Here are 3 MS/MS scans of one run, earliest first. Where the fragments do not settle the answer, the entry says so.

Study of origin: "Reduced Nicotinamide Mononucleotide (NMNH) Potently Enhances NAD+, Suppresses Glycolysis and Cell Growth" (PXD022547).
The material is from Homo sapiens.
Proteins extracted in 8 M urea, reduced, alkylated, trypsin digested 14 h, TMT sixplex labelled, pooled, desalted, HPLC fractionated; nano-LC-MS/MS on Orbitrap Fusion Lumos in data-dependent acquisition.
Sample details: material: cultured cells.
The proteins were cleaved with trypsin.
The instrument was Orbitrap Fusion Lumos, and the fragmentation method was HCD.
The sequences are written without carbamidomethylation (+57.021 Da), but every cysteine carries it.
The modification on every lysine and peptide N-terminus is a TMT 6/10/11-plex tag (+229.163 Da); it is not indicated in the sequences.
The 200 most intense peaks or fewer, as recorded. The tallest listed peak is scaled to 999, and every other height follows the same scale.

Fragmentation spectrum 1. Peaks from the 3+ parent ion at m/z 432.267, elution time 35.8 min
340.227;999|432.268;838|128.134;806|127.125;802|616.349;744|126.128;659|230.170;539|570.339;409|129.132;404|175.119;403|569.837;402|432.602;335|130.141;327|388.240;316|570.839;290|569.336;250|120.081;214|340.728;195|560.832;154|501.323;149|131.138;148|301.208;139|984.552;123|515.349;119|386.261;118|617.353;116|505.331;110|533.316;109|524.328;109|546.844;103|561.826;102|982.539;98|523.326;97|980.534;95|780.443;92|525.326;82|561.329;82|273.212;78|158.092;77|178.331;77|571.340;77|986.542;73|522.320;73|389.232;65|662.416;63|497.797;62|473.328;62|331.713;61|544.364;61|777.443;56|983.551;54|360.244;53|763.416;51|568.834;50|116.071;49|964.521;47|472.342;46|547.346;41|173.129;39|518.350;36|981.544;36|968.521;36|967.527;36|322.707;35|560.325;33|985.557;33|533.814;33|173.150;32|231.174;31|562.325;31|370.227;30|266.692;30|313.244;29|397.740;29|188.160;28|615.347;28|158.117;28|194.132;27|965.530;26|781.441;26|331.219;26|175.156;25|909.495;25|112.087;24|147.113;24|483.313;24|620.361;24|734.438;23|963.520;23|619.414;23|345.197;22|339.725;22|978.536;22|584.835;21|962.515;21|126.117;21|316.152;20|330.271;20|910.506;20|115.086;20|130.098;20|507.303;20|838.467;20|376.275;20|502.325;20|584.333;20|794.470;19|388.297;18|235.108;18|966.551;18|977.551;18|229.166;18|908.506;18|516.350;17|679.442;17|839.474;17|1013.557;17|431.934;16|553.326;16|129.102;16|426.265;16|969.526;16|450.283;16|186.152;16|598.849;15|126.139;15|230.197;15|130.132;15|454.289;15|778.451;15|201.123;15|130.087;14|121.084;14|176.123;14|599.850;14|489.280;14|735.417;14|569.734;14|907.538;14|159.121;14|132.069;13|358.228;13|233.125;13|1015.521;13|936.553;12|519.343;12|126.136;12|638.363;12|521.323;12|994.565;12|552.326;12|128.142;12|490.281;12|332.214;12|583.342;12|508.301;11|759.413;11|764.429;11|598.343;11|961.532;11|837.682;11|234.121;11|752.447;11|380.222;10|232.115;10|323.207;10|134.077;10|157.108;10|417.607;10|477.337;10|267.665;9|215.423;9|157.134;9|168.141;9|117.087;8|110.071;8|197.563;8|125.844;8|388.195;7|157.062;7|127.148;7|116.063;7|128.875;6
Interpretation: ASLDFKR, 0.50; else ASIDFKR, 0.50
Leucine and isoleucine cannot be told apart here.
Explained peaks, taking the likeliest candidate: immonium R-NH3 112.087, immonium F 120.081, immonium F M+1 121.084, tag reporter 126.117, tag reporter 126.128, tag reporter 126.136, tag reporter 127.125, tag reporter 128.134, tag reporter 128.142, tag reporter 129.132, tag reporter 130.132, tag reporter 130.141, tag reporter 131.138, y(1)-H2O 157.108, y(1)-NH3 158.092, internal SL-CO 173.129, y(1) 175.119, y(1) M+1 176.123, internal SL 201.123, whole tag 230.170, whole tag M+1 231.174, y(2)(2+) 266.692, a(1) 273.212, b(1) 301.208, internal SLD 316.152, y(3)-NH3(2+) 331.713, y(3)-NH3(2+) M+1 332.214, y(3)(2+) 340.227, y(3)(2+) M+1 340.728, a(2) 360.244, b(2)-H2O 370.227, b(2) 388.240, y(4)(2+) 397.740, parent-H2O(3+) 426.265, parent(3+) 432.268, parent(3+) M+1 432.602, a(3) 473.328, internal FK-CO 477.337, b(3)-H2O 483.313, y(6)-NH3(2+) 489.280, y(6)(2+) 497.797, b(3) 501.323, b(3) M+1 502.325, internal FK 505.331, y(2)-NH3 515.349, y(2)-NH3 M+1 516.350, b(6)-NH3(2+) 552.326, b(4)-H2O 598.343, b(4) 616.349, b(4) M+1 617.353, internal DFK 620.361, y(3)-NH3 662.416, y(3) 679.442, b(5) 763.416, y(4)-NH3 777.443, y(4)-NH3 M+1 778.451, y(4) 794.470

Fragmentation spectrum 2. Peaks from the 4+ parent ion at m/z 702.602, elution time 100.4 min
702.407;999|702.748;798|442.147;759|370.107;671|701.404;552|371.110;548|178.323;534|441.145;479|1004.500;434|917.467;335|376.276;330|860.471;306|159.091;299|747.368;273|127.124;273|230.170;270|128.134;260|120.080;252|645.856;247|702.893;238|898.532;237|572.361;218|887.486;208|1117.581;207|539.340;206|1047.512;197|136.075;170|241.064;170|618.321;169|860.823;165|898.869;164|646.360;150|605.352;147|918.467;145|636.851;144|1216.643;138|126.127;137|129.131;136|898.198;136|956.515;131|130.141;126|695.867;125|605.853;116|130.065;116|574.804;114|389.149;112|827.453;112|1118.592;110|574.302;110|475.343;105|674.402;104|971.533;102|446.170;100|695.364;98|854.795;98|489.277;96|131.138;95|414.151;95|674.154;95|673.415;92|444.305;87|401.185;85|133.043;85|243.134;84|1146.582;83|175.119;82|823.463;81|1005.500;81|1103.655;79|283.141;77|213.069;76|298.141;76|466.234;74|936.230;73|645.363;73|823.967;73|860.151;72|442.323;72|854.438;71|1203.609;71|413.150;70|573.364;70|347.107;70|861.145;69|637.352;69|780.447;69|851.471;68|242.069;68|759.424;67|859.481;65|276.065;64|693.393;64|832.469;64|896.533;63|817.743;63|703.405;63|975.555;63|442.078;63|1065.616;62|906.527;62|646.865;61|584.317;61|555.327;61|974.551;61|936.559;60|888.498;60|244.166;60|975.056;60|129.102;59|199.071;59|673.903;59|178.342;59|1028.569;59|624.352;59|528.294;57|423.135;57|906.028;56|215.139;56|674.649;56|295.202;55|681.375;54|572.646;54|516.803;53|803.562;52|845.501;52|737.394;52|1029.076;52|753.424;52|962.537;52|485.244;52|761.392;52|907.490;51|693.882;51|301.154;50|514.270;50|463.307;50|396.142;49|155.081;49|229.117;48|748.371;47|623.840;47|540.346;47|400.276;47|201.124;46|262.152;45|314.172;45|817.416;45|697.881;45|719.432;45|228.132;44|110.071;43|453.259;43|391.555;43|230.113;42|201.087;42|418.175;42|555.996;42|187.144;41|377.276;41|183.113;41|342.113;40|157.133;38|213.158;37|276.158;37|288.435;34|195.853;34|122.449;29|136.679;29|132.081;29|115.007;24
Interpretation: TLQEWCVGCEVVLSGIEEQVSR, 0.99
Cleavages seen: 15 of 21; Protein's organism: Homo sapiens; Order taken from the database: T1-L2, E4-W5, C9-V11, G15-I16, Q19-V20
Explained peaks: tag reporter 126.127, tag reporter 127.124, tag reporter 128.134, tag reporter 129.131, tag reporter 130.141, tag reporter 131.138, immonium C(cam) 133.043, immonium W 159.091, y(1) 175.119, whole tag 230.170, y(2) 262.152, y(5)-NH3(2+) 301.154, internal CEV 389.149, b(2) 444.305, internal VGCE 446.170, y(4) 489.277, b(3)-NH3 555.327, b(3) 572.361, b(3) M+1 573.364, y(5) 618.321, y(6) 747.368, y(6) M+1 748.371, b(5) 887.486, y(8) 917.467, y(8) M+1 918.467, y(9) 1004.500, y(9) M+1 1005.500, b(6) 1047.512, y(10) 1117.581, a(7) 1118.592, b(7) 1146.582, b(8) 1203.609, y(11) 1216.643

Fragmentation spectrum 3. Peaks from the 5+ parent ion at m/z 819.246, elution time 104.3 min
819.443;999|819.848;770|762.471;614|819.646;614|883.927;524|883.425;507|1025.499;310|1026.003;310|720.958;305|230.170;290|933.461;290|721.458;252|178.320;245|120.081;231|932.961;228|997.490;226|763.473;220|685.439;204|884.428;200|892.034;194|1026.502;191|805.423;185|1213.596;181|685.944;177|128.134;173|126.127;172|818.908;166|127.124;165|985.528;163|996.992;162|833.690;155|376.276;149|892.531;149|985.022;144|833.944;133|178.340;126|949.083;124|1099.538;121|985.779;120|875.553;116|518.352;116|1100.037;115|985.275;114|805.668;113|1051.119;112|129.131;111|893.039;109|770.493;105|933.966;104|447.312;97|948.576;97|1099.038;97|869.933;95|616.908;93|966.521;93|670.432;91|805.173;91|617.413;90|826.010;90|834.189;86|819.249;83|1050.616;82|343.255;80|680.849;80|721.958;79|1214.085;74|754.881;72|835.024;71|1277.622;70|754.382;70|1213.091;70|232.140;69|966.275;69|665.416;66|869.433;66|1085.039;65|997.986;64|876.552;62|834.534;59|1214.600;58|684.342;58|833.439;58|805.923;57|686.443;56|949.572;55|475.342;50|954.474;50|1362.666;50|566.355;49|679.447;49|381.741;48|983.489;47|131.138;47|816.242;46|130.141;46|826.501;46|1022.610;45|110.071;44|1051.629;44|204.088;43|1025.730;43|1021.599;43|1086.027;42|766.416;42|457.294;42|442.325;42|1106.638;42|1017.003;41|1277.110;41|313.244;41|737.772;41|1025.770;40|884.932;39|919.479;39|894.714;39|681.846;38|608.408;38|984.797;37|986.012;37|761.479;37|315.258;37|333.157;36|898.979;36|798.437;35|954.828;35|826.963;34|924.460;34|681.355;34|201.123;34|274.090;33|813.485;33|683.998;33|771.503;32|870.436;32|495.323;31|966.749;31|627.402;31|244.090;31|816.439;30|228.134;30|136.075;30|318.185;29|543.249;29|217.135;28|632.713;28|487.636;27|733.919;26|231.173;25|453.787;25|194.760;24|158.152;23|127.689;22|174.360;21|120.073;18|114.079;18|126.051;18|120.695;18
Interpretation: LVVEMGGRCEFEEVQGFLDQVAHKLPFAAK, 0.99
Cleavages seen: 22 of 29; Protein's organism: Homo sapiens; Order taken from the database: V3-E4, M5-E10
Explained peaks: immonium H 110.071, immonium F 120.081, tag reporter 126.127, tag reporter 127.124, tag reporter 128.134, tag reporter 129.131, tag reporter 130.141, tag reporter 131.138, internal VQ 228.134, whole tag 230.170, whole tag M+1 231.173, a(1) 315.258, internal QGF 333.157, b(1) 343.255, y(1) 376.276, y(5)(2+) 381.741, b(2) 442.325, y(2) 447.312, y(8)(3+) 457.294, internal HK 495.323, y(3) 518.352, internal HKL 608.408, y(7)(2+) 616.908, y(7)(2+) M+1 617.413, y(13)(3+) 632.713, y(4) 665.416, b(4) 670.432, internal AHKL 679.447, b(10)(2+) 680.849, b(10)(2+) M+1 681.355, y(8)(2+) 685.439, y(8)(2+) M+1 685.944, y(8)(2+) M+2 686.443, y(9)(2+) 720.958, y(9)(2+) M+1 721.458, y(9)(2+) M+2 721.958, b(11)(2+) 754.382, b(11)(2+) M+1 754.881, y(5) 762.471, y(5) M+1 763.473, y(10)(2+) 770.493, parent(5+) 819.249, y(11)-NH3(2+) 826.010, y(6) 875.553, y(6) M+1 876.552, b(13)(2+) 883.425, b(13)(2+) M+1 883.927, b(13)(2+) M+2 884.428, b(13)(2+) M+3 884.932, y(12)(2+) 892.034, y(12)(2+) M+1 892.531, y(12)(2+) M+2 893.039, b(14)(2+) 932.961, b(14)(2+) M+1 933.461, b(14)(2+) M+2 933.966, y(13)(2+) 948.576, y(13)(2+) M+1 949.083, b(15)(2+) 996.992, b(15)(2+) M+1 997.490, b(15)(2+) M+2 997.986, b(16)(2+) 1025.499, b(16)(2+) M+1 1026.003, b(16)(2+) M+2 1026.502, y(15)(2+) 1050.616, y(15)(2+) M+1 1051.119, y(15)(2+) M+2 1051.629, b(17)(2+) 1099.038, b(17)(2+) M+1 1099.538, b(17)(2+) M+2 1100.037, b(19)(2+) 1213.091, b(19)(2+) M+1 1213.596, b(20)(2+) 1277.110, b(20)(2+) M+1 1277.622